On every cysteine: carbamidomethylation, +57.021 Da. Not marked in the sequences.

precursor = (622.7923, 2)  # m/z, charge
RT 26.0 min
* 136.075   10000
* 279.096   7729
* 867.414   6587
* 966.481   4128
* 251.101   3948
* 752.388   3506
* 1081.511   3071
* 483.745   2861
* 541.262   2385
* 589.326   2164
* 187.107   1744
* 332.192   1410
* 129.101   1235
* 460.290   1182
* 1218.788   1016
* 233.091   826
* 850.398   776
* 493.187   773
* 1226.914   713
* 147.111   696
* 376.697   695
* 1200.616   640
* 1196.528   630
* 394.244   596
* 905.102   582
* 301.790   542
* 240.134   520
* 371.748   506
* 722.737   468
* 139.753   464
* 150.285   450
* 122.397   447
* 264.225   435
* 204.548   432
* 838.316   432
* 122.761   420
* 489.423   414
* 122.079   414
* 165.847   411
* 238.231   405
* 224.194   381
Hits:
- YDVDYEKNAK | confident, 99%
Mods: none
Chemical formula: C55H81N13O20
Theoretical neutral mass: 1243.5721 Da
Matched intensity: 79%
Protein: Protein disulfide-isomerase A3 (PDIA3, P30101)
Precursor neutral mass: 1243.570 Da
Matched peaks: [(129.101, "y1-H2O"), (136.075, "immonium Y"), (147.111, "y1"), (251.101, "a2"), (279.096, "b2"), (332.192, "y3"), (376.697, "y6(2+)"), (460.290, "y4"), (483.745, "y8(2+)"), (493.187, "b4"), (541.262, "y9(2+)"), (589.326, "y5"), (752.388, "y6"), (850.398, "y7-NH3"), (867.414, "y7"), (966.481, "y8"), (1081.511, "y9")]

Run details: The sample comes from Homo sapiens. Peptides were fragmented with HCD.